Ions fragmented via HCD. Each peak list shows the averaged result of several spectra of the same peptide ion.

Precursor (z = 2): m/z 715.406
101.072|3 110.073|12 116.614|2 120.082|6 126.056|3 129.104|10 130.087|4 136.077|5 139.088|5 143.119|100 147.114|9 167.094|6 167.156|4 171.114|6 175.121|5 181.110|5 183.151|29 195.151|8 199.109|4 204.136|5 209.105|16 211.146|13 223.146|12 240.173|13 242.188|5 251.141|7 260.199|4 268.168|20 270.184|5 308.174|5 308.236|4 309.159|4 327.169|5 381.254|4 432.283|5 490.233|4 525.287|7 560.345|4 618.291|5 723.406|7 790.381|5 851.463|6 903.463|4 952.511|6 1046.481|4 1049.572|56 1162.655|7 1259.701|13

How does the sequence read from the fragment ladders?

Neutral mass 1428.797 Da (precursor m/z 715.406, 2+).

y ions in order from the C-terminus, measured from water plus a proton (19.018):
y1 147.114: +128.096 = K
y2 260.199: +113.085 = L/I
y4 432.283: +172.084 = maybe A + T; order not shown
y5 560.345: +128.062 = Q
y6 723.406: +163.061 = Y
y7 851.463: +128.057 = Q
y8 952.511: +101.048 = T
y9 1049.572: +97.061 = P
y10 1162.655: +113.083 = L/I
y11 1259.701: +97.046 = P
Spacing between the final y ion and MH+: 170.10 = maybe A + V, or G + L/I; order not shown

In the b series, reading runs from the N-terminus and begins at a proton (1.007):
b ion 171.114: +170.107 = maybe A + V, or G + L/I; order not shown
b ion 268.168: +97.054 = P
b ion 381.254: +113.086 = L/I

Partial sequence: (170.107 Da)PLPTQYQ(172.084 Da)LK. L is written for L/I.

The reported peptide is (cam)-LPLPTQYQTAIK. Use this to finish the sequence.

The gap of 170.107 is (cam)-L, calculated 170.106.
The gap of 172.084 is TA, calculated 172.085.
Its calculated mass is 1428.798 Da, and the precursor gives 1428.797.

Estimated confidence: 99%
Ion assignments: 101.072 -> Imm-Q | 129.104 -> y1-H2O | 130.087 -> y1-NH3 | 136.077 -> Imm-Y | 143.119 -> a1 | 147.114 -> y1 | 171.114 -> b1 | 183.151 -> internal-PL-CO | 199.109 -> internal-PT | 211.146 -> internal-PL | 240.173 -> a2 | 242.188 -> y2-H2O | 260.199 -> y2 | 268.168 -> b2 | 309.159 -> internal-PTQ-H2O | 327.169 -> internal-PTQ | 381.254 -> b3 | 432.283 -> y4 | 490.233 -> internal-PTQY | 525.287 -> y9^2 | 560.345 -> y5 | 618.291 -> internal-PTQYQ | 723.406 -> y6 | 851.463 -> y7 | 952.511 -> y8 | 1049.572 -> y9 | 1162.655 -> y10 | 1259.701 -> y11